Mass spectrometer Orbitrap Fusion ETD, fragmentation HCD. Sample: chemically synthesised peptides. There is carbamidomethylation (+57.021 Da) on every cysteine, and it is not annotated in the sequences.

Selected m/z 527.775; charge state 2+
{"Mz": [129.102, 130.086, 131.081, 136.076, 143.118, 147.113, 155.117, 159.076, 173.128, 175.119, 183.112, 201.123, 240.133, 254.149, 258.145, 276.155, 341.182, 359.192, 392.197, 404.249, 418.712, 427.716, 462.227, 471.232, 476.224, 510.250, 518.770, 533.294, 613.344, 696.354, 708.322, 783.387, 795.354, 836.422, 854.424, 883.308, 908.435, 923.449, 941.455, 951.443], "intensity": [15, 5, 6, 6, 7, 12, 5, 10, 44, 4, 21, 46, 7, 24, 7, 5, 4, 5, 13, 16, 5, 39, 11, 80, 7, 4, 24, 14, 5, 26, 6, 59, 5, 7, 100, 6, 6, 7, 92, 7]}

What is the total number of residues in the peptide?
Its length is 9 residues.

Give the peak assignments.
ion	m/z
y1	147.113
y2	276.155
y3	404.249
y4	533.294
y5	696.354
y6	783.387
y6++	392.197
y7	854.424
y7++	427.716
y8	941.455
y8++	471.232
b2	201.123
b4	359.192
b8	908.435
y1-H2O	129.102
y1-NH3	130.086
y2-H2O	258.145
y7-H2O++	418.712
y8-H2O	923.449
y8-H2O++	462.227
b2-H2O	183.112
b3-H2O	254.149
b4-H2O	341.182
a2	173.128
precursor-H2O++	518.770
int SA-CO	131.081
int SA	159.076
imm(Y)	136.076

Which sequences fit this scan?
LSASYEKEK (0.99)

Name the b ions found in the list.
b2, b4 and b8.

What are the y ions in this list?
y1, y2, y3, y4, y5, y6, y7 and y8.